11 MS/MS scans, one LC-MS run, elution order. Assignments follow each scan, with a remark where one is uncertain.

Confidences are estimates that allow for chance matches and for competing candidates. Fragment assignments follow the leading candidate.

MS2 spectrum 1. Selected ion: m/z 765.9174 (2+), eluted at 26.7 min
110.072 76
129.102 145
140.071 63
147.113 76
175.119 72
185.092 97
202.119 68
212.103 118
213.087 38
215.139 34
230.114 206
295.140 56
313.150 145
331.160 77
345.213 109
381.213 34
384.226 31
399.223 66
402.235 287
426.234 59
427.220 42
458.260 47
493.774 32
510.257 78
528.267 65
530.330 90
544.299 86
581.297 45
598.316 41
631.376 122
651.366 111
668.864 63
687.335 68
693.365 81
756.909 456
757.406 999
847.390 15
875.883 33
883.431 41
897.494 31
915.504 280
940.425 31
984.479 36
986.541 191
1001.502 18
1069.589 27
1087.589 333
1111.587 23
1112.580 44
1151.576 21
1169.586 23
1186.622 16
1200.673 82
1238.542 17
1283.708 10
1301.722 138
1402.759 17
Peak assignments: 147.113 = y_1 +K; 345.213 = y_3 +PT; 402.235 = y_4 +G; 530.330 = y_5 +K; 631.376 = y_6 +T; 915.504 = y_8 +HF; 458.260 = y_8^2+; 986.541 = y_9 +A; 493.774 = y_9^2+; 1087.589 = y_10 +T; 544.299 = y_10^2+; 1200.673 = y_11 +I; 1301.722 = y_12 +T; 651.366 = y_12^2+; 1402.759 = y_13 +T; 230.114 = b_2 +QT; 331.160 = b_3 +T; 1001.502 = b_9; 1186.622 = b_11 +KG; 129.102 = y_1-H2O; 384.226 = y_4-H2O; 381.213 = y_7-NH3^2+; 897.494 = y_8-H2O; 1283.708 = y_12-H2O; 212.103 = b_2-H2O; 213.087 = b_2-NH3; 313.150 = b_3-H2O; 426.234 = b_4-H2O; 427.220 = b_4-NH3; 528.267 = b_5-NH3; 598.316 = b_6-H2O; 883.431 = b_8-NH3; 984.479 = b_9-NH3; 1111.587 = b_10-H2O; 1112.580 = b_10-NH3; 1169.586 = b_11-NH3; 202.119 = a_2; 756.909 = prec-H2O^2+; 757.406 = prec-NH3^2+; 215.139 = int TI; 110.072 = Imm-H
Top hit: QTTITAHFTKGPTK
Chance of being right: 99%
Next best: n/a

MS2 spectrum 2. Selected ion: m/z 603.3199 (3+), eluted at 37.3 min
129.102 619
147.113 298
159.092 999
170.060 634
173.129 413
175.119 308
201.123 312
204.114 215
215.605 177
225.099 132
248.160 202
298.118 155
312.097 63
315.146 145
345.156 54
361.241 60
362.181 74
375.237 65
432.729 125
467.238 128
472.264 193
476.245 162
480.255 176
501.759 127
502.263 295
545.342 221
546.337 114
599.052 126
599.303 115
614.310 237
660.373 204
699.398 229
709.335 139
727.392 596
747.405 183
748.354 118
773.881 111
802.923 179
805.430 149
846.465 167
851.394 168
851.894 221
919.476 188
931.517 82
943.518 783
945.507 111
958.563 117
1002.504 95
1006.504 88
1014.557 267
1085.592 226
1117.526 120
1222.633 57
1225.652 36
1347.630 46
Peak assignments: 175.119 = y_1 +R; 545.342 = y_4 +EKI; 660.373 = y_5 +D; 846.465 = y_7 +SV; 943.518 = y_8 +P; 472.264 = y_8^2+; 1014.557 = y_9 +A; 1085.592 = y_10 +A; 747.405 = y_14^2+; 315.146 = b_2 +WQ; 362.181 = b_6^2+; 802.923 = y_15-NH3^2+; 298.118 = b_2-NH3; 159.092 = Imm-W
Top hit: WQATVHAAPSVDEKIR
Chance of being right: 99%
Next best: n/a
Likely co-fragmented peptide: QRTPMLHSLTQDGTWRPGNSK, 4+, precursor 603.31. Ions: 147.113 = y_1; 502.263 = y_5; 614.310 = b_5; 727.392 = b_6; 1002.504 = y_9

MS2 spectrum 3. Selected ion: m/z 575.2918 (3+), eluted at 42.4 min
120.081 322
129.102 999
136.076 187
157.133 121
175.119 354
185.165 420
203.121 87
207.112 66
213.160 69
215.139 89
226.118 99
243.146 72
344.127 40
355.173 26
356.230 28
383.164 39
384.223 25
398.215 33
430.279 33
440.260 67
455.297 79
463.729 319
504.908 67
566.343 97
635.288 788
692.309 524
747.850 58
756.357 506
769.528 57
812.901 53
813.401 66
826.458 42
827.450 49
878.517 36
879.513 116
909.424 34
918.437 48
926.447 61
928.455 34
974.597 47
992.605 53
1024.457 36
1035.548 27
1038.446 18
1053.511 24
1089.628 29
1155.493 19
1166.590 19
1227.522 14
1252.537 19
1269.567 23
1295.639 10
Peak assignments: 175.119 = y_1 +R; 926.447 = y_7; 463.729 = y_7^2+; 1269.567 = y_10 +PMD; 635.288 = y_10^2+; 692.309 = y_11^2+ +N; 756.357 = y_12^2+ +K; 812.901 = y_13^2+ +I; 213.160 = b_2 +VI; 455.297 = b_4 +KN; 909.424 = y_7-NH3; 1024.457 = y_8-NH3; 1155.493 = y_9-NH3; 1252.537 = y_10-NH3; 747.850 = y_12-NH3^2+; 928.455 = b_8-NH3; 185.165 = a_2; 243.146 = int KN; 344.127 = int PMD; 356.230 = int IKN; 120.081 = Imm-F; 813.401 = y_13^2+ 13C
Top hit: VIKNPMDFSTMRER
Chance of being right: 90%
Next best: n/a

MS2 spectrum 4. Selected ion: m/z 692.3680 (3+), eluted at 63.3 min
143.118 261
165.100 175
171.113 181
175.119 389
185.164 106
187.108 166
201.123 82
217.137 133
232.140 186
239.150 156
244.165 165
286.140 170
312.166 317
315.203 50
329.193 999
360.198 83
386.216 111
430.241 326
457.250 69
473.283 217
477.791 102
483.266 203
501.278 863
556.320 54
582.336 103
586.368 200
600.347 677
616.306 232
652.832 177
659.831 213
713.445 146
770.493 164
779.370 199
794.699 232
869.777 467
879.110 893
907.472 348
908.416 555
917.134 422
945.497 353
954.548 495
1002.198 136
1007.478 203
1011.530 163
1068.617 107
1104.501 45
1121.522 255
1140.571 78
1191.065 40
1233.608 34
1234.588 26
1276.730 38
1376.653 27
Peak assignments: 175.119 = y_1 +R; 232.140 = y_2 +G; 360.198 = y_3 +Q; 473.283 = y_4 +L; 586.368 = y_5 +L; 770.493 = y_7 +AL; 477.791 = y_9^2+ +PS; 1068.617 = y_10 +N; 616.306 = b_6; 779.370 = b_7 +Y; 908.416 = b_8 +E; 1007.478 = b_9 +V; 1121.522 = b_10 +N; 1376.653 = b_13 +PSA; 1104.501 = b_10-NH3
Top hit: RGVSSEYEVNPSALLLQGR
Chance of being right: 99%
Next best: n/a

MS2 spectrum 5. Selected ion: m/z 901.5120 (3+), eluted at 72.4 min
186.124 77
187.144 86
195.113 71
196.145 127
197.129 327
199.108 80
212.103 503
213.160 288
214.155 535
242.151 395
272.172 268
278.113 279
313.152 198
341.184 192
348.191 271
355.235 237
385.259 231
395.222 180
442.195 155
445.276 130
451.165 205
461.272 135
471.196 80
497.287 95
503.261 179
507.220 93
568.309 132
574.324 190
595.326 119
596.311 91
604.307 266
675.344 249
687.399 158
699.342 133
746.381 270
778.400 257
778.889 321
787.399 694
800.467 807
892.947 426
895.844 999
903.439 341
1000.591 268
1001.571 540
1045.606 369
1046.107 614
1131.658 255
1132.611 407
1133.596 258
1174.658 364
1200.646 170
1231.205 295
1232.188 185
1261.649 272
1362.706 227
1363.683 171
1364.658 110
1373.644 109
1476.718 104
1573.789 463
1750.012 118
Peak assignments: 348.191 = y_3 +SNK; 461.272 = y_4 +L; 1750.012 = y_16; 1045.606 = y_19^2+ +PDK; 1174.658 = y_22^2+ +SGN; 1231.205 = y_23^2+ +L; 242.151 = b_2 +QL; 355.235 = b_3 +L; 595.326 = b_6-H2O; 596.311 = b_6-NH3; 214.155 = a_2; 895.844 = prec-NH3^3+; 341.184 = int PDK; 1046.107 = y_19^2+ 13C
Top hit: QLLSGNPDKPLGLIDRLNSPLLSNK
Chance of being right: 90%
Next best: n/a
Likely co-fragmented peptide: QTPNTEMNSLLENIAK, 2+, precursor 901.95. Ions: 445.276 = y_4; 574.324 = y_5; 1001.571 = y_9; 1132.611 = y_10; 1261.649 = y_11; 1362.706 = y_12; 1573.789 = y_14

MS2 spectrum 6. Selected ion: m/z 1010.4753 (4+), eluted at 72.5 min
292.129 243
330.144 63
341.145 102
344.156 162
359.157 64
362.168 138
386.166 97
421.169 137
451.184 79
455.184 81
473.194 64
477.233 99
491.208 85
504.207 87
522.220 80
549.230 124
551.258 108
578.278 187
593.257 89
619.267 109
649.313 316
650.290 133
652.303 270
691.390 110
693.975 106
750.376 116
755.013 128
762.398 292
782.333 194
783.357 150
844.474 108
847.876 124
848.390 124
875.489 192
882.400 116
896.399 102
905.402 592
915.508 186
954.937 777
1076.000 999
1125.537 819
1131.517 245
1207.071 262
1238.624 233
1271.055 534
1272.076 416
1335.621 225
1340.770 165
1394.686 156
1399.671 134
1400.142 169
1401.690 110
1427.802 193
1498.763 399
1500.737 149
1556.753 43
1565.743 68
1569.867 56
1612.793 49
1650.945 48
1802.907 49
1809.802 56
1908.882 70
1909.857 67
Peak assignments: 477.233 = y_5; 578.278 = y_6 +T; 649.313 = y_7 +A; 762.398 = y_8 +L; 875.489 = y_9 +I; 1238.624 = y_12 +SEF; 1401.690 = y_13 +Y; 1498.763 = y_14 +P; 1612.793 = y_15 +N; 504.207 = b_5; 882.400 = b_17^2+; 693.975 = b_20^3+ +VNC; 1271.055 = b_24^2+; 619.267 = b_12-NH3^2+; 1131.517 = b_22-H2O^2+
Top hit: SNNTSKPSHSVDAHTAEVNCLSFNPYSEFILATGSADK
Chance of being right: 90%
Next best: n/a

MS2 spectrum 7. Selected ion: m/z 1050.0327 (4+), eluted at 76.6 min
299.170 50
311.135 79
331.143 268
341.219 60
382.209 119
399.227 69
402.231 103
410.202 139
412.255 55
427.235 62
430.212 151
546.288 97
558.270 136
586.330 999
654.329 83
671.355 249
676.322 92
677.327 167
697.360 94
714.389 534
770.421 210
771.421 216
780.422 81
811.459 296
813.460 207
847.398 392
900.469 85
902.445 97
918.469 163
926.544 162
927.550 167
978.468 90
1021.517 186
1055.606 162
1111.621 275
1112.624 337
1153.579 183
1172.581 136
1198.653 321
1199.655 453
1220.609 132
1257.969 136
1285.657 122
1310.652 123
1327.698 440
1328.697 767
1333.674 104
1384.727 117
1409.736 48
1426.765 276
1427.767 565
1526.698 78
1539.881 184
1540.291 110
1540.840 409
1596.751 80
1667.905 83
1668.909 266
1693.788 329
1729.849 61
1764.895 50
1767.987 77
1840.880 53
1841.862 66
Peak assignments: 402.231 = y_4; 1596.751 = y_14; 1693.788 = y_15 +P; 847.398 = y_15^2+; 1840.880 = y_16 +F; 427.235 = b_5; 311.135 = b_4-NH3; 410.202 = b_5-NH3
Top hit: QAAGVISLPVGGNKDKENTGVLHAFPPCEFSQQFLDSPAK
Chance of being right: 60%
Next best: n/a

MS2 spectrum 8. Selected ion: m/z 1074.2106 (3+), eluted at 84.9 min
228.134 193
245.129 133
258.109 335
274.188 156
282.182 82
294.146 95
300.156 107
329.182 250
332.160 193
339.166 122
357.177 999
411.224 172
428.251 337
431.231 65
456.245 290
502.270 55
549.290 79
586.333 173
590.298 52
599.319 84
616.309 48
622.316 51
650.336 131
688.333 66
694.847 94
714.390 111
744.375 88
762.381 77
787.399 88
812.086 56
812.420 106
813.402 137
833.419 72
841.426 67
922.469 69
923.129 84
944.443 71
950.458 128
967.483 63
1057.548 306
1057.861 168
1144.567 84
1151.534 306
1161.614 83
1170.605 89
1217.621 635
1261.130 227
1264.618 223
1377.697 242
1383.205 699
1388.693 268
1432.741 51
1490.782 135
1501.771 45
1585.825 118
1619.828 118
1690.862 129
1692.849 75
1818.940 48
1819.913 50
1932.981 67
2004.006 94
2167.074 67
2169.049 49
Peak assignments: 549.290 = y_5; 650.336 = y_6 +T; 813.402 = y_7 +Y; 950.458 = y_8 +H; 1151.534 = y_10 +SN; 1264.618 = y_11 +L; 1377.697 = y_12 +L; 1490.782 = y_13 +I; 1619.828 = y_14 +E; 1690.862 = y_15 +A; 1818.940 = y_16 +Q; 1932.981 = y_17 +N; 2004.006 = y_18 +A; 2167.074 = y_19 +Y; 1261.130 = y_23^2+; 1383.205 = y_25^2+ +PF; 1432.741 = y_26^2+ +V; 228.134 = b_3 +VGA; 357.177 = b_4 +E; 456.245 = b_5 +V; 787.399 = b_8 +PFS; 1217.621 = b_12; 339.166 = b_4-H2O; 329.182 = a_4; 428.251 = a_5; 245.129 = int PF; 258.109 = int GAE; 300.156 = int AEV; 332.160 = int PFS; 431.231 = int VPFS; 599.319 = int PFSPGL; 616.309 = int PGLYAN
Top hit: VGAEVPFSPGLYANQAEILLSNHYTSSEVK
Chance of being right: 99%
Next best: n/a

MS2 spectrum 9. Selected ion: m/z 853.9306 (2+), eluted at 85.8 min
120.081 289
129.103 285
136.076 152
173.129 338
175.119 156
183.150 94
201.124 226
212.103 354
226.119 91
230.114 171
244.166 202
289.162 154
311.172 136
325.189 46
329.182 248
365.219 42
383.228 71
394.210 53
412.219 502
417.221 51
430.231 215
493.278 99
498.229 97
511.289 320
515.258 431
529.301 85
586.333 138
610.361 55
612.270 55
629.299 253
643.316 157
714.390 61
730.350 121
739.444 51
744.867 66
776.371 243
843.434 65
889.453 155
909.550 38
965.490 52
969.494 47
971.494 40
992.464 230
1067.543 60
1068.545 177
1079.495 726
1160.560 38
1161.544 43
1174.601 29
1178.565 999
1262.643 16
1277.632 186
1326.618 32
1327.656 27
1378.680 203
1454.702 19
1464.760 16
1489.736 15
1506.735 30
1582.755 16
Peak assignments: 175.119 = y_1 +R; 289.162 = y_2 +N; 515.258 = y_4 +PE; 629.299 = y_5 +N; 776.371 = y_6 +F; 889.453 = y_7 +L; 992.464 = y_8 +C; 1079.495 = y_9 +S; 1178.565 = y_10 +V; 1277.632 = y_11 +V; 1378.680 = y_12 +T; 1506.735 = y_13 +Q; 201.124 = b_2 +SI; 329.182 = b_3 +Q; 430.231 = b_4 +T; 529.301 = b_5 +V; 498.229 = y_4-NH3; 612.270 = y_5-NH3; 1160.560 = y_10-H2O; 1161.544 = y_10-NH3; 744.867 = y_13-H2O^2+; 311.172 = b_3-H2O; 412.219 = b_4-H2O; 511.289 = b_5-H2O; 610.361 = b_6-H2O; 1174.601 = b_11-H2O; 173.129 = a_2; 212.103 = int NP; 230.114 = int QT; 120.081 = Imm-F
Top hit: SIQTVVSCLFNPENR
Chance of being right: 99%
Next best: n/a

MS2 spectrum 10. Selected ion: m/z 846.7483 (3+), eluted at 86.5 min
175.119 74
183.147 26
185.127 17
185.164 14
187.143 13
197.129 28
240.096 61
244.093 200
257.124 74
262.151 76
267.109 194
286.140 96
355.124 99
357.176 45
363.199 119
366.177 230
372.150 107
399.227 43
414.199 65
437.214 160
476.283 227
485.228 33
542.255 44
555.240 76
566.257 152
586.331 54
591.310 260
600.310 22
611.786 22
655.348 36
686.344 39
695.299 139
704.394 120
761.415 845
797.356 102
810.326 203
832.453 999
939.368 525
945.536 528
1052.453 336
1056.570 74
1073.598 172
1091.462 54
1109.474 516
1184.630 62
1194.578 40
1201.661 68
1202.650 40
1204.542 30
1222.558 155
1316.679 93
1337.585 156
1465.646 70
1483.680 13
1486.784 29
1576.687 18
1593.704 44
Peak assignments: 175.119 = y_1 +R; 262.151 = y_2 +S; 363.199 = y_3 +T; 476.283 = y_4 +L; 591.310 = y_5 +D; 704.394 = y_6 +L; 761.415 = y_7 +G; 832.453 = y_8 +A; 945.536 = y_9 +L; 1073.598 = y_10 +Q; 1201.661 = y_11 +Q; 1316.679 = y_12 +D; 1486.784 = y_14 +GL; 267.109 = b_2 +[Acetyl]-SH; 366.177 = b_3 +V; 437.214 = b_4 +A; 566.257 = b_5 +E; 695.299 = b_6 +E; 810.326 = b_7 +D; 939.368 = b_8 +E; 1052.453 = b_9 +L; 1109.474 = b_10 +G; 555.240 = b_10^2+; 1222.558 = b_11 +L; 611.786 = b_11^2+; 1337.585 = b_12 +D; 1465.646 = b_13 +Q; 1593.704 = b_14 +Q; 797.356 = b_14^2+; 1056.570 = y_10-NH3; 1184.630 = y_11-NH3; 1091.462 = b_10-H2O; 1204.542 = b_11-H2O; 1576.687 = b_14-NH3; 185.127 = int LA; 244.093 = int DQ; 257.124 = int QQ; 286.140 = int GLD; 357.176 = int LDQ; 372.150 = int DQQ; 414.199 = int GLDQ
Top hit: [Acetyl]-SHVAEEDELGLDQQLAGLDLTSR
Chance of being right: 99%
Next best: n/a

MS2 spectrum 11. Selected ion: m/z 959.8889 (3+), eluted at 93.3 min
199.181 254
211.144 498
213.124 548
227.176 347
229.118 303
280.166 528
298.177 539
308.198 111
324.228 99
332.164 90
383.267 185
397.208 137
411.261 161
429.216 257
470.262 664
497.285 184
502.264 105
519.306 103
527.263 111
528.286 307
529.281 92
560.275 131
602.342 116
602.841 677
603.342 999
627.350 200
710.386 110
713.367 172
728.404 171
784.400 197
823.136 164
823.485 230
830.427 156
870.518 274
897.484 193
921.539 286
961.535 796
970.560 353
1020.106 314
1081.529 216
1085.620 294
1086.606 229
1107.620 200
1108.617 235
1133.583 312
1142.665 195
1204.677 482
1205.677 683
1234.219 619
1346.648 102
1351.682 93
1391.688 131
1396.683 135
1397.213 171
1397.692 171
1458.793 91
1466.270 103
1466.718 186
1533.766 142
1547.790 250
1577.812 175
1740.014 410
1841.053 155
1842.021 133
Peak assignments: 519.306 = y_5; 961.535 = y_9; 1740.014 = y_16; 870.518 = y_16^2+; 1841.053 = y_17 +T; 970.560 = y_18^2+ +V; 1020.106 = y_19^2+ +V; 1085.620 = y_20^2+ +M; 1234.219 = y_23^2+ +PSL; 298.177 = b_3 +LSP; 411.261 = b_4 +L; 280.166 = b_3-H2O; 383.267 = a_4; 308.198 = int PLP; 332.164 = int SLM; 429.216 = int PSLM; 528.286 = int PSLMV; 627.350 = int PSLMVV
Top hit: LSPLPSLMVVTPLAQIKQPMTLGTITK
Chance of being right: 90%
Next best: n/a

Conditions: Organism(s): Mus musculus. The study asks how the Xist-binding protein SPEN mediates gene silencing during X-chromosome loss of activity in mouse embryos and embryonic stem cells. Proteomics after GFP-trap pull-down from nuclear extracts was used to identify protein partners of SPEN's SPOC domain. Digestion was done with trypsin. Run on Q Exactive HF-X, fragmented with HCD.